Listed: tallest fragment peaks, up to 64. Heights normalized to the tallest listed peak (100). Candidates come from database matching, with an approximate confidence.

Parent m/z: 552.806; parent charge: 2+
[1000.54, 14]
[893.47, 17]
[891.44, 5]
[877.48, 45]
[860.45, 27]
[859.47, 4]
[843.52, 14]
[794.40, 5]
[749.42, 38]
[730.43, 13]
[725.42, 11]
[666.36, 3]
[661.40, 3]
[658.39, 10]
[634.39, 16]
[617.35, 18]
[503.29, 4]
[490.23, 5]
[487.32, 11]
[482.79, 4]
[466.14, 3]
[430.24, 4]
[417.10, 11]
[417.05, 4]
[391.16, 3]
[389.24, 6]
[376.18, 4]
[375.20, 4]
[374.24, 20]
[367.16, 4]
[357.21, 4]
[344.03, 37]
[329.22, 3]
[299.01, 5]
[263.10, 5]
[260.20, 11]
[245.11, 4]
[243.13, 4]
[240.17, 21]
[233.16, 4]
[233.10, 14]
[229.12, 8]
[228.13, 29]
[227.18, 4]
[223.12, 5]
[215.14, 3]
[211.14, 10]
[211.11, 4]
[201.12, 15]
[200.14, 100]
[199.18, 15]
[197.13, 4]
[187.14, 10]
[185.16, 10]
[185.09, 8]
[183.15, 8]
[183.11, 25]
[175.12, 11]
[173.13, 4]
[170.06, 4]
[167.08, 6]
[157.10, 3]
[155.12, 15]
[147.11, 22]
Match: NLQDFINIK
Conf.: 99%
Modifications: none; Formula: C50H81N13O15; Explained intensity: 46%; Backbone bonds with an ion: 7 of 8; Protein: Microtubule-associated protein 1B (Map1b, P14873); Taxon: Mus musculus; Observed mass: 1103.597 Da
Peak assignments: 147.11 is y1, 200.14 is a2, 211.11 is b2-NH3, 228.13 is b2, 260.20 is y2, 263.10 is int DF, 357.21 is y3-NH3, 374.24 is y3, 375.20 is int FIN, 376.18 is int DFI, 391.16 is int QDF, 430.24 is y7-H2O 2+, 487.32 is y4, 490.23 is int DFIN, 634.39 is y5, 749.42 is y6, 859.47 is y7-H2O, 860.45 is y7-NH3, 877.48 is y7

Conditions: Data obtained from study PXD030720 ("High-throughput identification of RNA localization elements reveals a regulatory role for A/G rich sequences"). Sample origin: Mus musculus. Experimental condition: material: RNA pull-down eluate from differentiated neuronal cell lysate; extract: desthiobiotinylated RNA affinity purification. Proteins were subjected to digestion with trypsin. Acquisition instrument: Q Exactive HF. Multiply charged fragments may be listed at their singly charged m/z, since the data were charge-deconvoluted.